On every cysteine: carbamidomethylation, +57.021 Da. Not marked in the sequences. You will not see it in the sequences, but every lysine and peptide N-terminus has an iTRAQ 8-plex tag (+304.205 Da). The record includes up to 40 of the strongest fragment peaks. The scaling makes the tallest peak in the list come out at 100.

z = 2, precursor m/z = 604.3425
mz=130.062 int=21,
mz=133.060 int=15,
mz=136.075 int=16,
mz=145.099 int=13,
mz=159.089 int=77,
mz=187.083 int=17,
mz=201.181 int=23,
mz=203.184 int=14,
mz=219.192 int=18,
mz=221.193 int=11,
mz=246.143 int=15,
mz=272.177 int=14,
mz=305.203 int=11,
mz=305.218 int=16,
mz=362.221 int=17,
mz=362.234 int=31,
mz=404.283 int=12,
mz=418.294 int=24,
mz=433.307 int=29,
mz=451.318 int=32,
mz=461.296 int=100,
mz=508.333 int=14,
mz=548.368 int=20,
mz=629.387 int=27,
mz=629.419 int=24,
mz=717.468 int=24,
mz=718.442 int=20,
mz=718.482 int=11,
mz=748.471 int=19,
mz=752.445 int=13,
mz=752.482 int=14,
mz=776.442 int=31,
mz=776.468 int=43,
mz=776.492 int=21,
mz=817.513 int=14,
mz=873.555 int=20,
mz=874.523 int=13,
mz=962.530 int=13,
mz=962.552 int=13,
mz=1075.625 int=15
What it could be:
1. GVPAFWLN 98%
Elemental formula: C52[13C]7H86N13[15N]O13
Calculated mass: 1206.6704 Da
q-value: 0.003
Observed mass: 1206.670 Da
Peak identities: 133.060 (y1); 159.089 (imm W); 246.143 (y2); 362.234 (b1); 433.307 (a2); 461.296 (b2); 629.387 (b4); 776.468 (b5); 962.530 (b6); 1075.625 (b7)

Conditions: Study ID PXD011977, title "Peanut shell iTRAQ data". Sample organism: Arachis hypogaea. The protease here was trypsin. The experiment used TripleTOF 5600 as its mass spectrometer.